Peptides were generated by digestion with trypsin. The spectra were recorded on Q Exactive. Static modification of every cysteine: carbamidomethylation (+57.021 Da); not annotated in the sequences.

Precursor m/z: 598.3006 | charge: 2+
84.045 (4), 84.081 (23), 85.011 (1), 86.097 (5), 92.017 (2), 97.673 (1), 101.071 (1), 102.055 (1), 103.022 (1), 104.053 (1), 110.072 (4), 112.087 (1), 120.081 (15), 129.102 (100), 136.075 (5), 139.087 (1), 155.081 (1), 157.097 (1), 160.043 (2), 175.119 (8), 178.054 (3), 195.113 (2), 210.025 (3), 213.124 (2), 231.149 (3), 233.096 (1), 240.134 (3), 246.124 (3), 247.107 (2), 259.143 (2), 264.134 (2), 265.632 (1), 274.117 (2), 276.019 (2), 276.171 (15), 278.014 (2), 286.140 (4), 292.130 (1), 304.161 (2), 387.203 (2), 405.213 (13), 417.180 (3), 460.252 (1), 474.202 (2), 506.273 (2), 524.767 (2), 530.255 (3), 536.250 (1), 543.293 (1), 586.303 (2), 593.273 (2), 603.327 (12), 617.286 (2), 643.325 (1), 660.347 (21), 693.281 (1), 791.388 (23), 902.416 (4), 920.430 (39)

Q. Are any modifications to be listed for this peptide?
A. No, none.

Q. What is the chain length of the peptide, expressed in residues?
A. Length: 10 residues.

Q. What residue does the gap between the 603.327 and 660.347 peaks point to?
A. A gap of 57.020 fits glycine (G), residue mass 57.021.

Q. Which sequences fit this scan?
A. FKEMGPPFSR (99%)

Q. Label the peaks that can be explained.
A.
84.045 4 imm. E-H2O
84.081 23 imm. K-NH3
85.011 1 none
86.097 5 none
92.017 2 none
97.673 1 none
101.071 1 none
102.055 1 imm. E
103.022 1 none
104.053 1 imm. M
110.072 4 none
112.087 1 imm. R-NH3
120.081 15 imm. F
129.102 100 none
136.075 5 none
139.087 1 none
155.081 1 internal GP
157.097 1 none
160.043 2 none
175.119 8 y1
178.054 3 none
195.113 2 internal PP
210.025 3 none
213.124 2 none
231.149 3 none
233.096 1 none
240.134 3 none
246.124 3 none
247.107 2 none
259.143 2 b2-NH3
264.134 2 none
265.632 1 none
274.117 2 none
276.019 2 none
276.171 15 b2
278.014 2 none
286.140 4 none
292.130 1 none
304.161 2 none
387.203 2 b3-H2O
405.213 13 b3
417.180 3 none
460.252 1 none
474.202 2 none
506.273 2 y4
524.767 2 y9++
530.255 3 none
536.250 1 b4
543.293 1 none
586.303 2 y5-NH3
593.273 2 b5
603.327 12 y5
617.286 2 none
643.325 1 y6-NH3
660.347 21 y6
693.281 1 none
791.388 23 y7
902.416 4 y8-H2O
920.430 39 y8

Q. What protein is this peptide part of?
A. Uncharacterized protein (LtaPh_2101100, A0A640KF63, Leishmania tarentolae), residues 44 to 53 (not unique: other genes encoding it, 3).